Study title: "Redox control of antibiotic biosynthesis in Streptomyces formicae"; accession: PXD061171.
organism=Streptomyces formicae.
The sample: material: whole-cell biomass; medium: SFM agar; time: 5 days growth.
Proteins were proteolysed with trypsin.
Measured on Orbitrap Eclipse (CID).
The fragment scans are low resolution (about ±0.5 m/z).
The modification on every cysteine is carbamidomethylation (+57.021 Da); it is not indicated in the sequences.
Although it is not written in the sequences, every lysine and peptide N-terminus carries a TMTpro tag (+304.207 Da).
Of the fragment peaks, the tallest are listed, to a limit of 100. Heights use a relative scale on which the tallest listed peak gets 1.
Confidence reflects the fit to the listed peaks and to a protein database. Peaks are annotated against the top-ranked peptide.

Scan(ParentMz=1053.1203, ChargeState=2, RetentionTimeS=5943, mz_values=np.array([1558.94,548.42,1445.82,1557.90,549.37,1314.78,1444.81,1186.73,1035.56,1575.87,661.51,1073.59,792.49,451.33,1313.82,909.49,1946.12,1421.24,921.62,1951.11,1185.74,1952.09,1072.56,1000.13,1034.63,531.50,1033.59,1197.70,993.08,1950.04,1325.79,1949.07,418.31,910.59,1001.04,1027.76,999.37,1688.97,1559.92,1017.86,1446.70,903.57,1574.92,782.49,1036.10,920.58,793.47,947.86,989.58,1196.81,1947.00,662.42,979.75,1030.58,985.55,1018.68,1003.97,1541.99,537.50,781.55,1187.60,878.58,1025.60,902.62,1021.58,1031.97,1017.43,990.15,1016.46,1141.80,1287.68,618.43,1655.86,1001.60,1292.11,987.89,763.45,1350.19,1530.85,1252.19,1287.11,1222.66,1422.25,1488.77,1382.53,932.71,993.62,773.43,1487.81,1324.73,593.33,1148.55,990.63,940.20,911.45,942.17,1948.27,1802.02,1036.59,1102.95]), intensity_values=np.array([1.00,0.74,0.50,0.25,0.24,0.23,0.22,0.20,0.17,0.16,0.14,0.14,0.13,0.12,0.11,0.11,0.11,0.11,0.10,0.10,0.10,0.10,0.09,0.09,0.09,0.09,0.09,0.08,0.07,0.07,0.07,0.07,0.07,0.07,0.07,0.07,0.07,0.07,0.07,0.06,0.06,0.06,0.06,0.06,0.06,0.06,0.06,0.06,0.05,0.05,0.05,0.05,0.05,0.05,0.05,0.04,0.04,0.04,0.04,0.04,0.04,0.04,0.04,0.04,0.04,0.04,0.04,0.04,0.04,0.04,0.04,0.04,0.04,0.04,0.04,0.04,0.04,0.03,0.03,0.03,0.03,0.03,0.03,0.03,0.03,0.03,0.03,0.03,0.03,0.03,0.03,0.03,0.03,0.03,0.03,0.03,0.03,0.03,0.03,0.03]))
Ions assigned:
mz,ion
451.33,y(1) +K
548.42,y(2) +P
661.51,y(3) +L
792.49,y(4) +M
920.58,y(5) +Q
1033.59,y(6) +L
1196.81,y(7) +Y
1324.73,y(8) +Q
1487.81,y(9) +Y
1574.92,y(10) +S
418.31,b(1) +L
531.50,b(2) +L
618.43,b(3) +S
781.55,b(4) +Y
909.49,b(5) +Q
1072.56,b(6) +Y
1185.74,b(7) +L
1313.82,b(8) +Q
1444.81,b(9) +M
1557.90,b(10) +L
902.62,y(5)-H2O
903.57,y(5)-NH3
763.45,b(4)-H2O
549.37,y(2) M+1
662.42,y(3) M+1
793.47,y(4) M+1
910.59,b(5) M+1
1488.77,y(9) M+1
Top candidate: LLSYQYLQMLPK
P(correct): 99%
Backbone bonds with an ion: 11 of 11
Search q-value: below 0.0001
Observed mass: 2104.226 Da
Order not fixed by the main ion series: none